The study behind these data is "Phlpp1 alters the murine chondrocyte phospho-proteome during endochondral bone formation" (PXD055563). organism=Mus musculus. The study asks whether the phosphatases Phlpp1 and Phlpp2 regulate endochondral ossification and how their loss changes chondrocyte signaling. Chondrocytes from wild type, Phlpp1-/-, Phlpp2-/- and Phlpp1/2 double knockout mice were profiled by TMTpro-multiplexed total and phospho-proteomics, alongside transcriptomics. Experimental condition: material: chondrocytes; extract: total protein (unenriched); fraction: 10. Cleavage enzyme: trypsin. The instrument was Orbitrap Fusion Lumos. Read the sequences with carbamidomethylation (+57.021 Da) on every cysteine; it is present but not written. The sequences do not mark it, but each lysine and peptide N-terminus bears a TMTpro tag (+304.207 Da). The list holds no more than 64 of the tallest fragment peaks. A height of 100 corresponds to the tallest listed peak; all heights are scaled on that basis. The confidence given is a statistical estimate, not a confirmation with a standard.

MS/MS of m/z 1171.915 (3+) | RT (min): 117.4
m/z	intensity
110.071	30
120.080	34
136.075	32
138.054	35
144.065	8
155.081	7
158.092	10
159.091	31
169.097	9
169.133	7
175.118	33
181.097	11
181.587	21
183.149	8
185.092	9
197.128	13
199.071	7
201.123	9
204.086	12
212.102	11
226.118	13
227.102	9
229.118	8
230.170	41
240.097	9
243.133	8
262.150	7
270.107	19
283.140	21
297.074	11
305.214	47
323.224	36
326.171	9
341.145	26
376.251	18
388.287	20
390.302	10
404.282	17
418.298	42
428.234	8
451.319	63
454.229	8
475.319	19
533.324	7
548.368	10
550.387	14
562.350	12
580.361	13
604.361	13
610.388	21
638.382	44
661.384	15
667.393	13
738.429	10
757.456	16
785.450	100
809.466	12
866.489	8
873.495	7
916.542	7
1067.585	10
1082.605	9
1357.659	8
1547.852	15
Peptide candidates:
1. LGYFPGQCEWIYCPGDAISSVAASEK [strong]
PTMs: only the fixed ones
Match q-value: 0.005
Protein match: Peptidylprolyl isomerase domain and WD repeat-containing protein 1 (Ppwd1, Q8CEC6)
Protein positions: 173-198
Taxon: Mus musculus
Order taken from the database: P5-Q7, C8-I18, S19-V21
Peak labels: 785.45 -> b4; 451.32 -> y1; 305.21 -> intact tag; 638.38 -> b3; 418.30 -> b1; 120.08 -> imm. F; 136.08 -> imm. Y; 159.09 -> imm. W; 341.15 -> PGDA internal; 610.39 -> a3; 283.14 -> PGQ internal; 475.32 -> b2; 270.11 -> PGD internal; 757.46 -> a4; 667.39 -> y3; 580.36 -> y2; 562.35 -> y2-18; 809.47 -> y5; 738.43 -> y4; 390.30 -> a1; 1067.59 -> b7; 201.12 -> IS internal; 1082.61 -> y8; 454.23 -> PGDAI internal; 155.08 -> PG internal